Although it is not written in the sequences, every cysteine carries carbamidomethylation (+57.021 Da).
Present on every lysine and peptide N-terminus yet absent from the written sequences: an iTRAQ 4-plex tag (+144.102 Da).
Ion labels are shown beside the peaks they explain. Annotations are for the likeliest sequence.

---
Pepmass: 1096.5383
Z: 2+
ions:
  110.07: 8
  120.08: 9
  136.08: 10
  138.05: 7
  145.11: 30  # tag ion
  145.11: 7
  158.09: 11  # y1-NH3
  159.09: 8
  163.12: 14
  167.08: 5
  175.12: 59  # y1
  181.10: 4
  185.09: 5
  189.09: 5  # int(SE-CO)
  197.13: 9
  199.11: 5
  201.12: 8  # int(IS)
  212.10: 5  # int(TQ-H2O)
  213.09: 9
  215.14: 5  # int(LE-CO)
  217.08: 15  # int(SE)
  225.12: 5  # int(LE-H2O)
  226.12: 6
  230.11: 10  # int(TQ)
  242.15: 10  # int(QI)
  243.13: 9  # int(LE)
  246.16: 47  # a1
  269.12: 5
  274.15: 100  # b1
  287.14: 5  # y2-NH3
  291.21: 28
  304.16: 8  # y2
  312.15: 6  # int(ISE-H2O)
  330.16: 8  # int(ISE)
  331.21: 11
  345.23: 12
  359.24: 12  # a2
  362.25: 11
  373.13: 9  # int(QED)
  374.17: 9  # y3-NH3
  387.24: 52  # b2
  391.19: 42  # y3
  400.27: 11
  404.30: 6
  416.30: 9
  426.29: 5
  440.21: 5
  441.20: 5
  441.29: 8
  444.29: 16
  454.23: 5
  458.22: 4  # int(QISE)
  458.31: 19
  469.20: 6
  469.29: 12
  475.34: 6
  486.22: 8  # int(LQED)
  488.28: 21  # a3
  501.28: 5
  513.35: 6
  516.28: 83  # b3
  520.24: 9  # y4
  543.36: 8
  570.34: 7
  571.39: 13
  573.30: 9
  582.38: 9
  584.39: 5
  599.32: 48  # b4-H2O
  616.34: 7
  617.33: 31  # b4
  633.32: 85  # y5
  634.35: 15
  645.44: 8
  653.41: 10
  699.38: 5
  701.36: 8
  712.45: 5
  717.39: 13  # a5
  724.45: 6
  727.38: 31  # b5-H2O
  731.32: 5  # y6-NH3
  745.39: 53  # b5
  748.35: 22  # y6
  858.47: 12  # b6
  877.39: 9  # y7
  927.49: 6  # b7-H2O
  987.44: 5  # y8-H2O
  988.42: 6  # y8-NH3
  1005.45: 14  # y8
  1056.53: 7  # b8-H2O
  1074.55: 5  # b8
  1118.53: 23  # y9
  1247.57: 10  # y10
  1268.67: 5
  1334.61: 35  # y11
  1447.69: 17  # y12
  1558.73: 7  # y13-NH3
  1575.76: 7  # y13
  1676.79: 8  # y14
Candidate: ELETQISELQEDLESER [firm]
Chemical formula: C88[13C]3H150N23[15N]O38 | Mass error: +0.3 ppm | Matched intensity: 72% | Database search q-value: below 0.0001 | Source protein: Myosin-9 (Myh9, Q8VDD5) | Taxon: Mus musculus | Residues whose order the peaks leave open: none

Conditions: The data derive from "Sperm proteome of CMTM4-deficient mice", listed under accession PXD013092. The material is from Mus musculus. The protease used was trypsin. Instrument used: Q Exactive.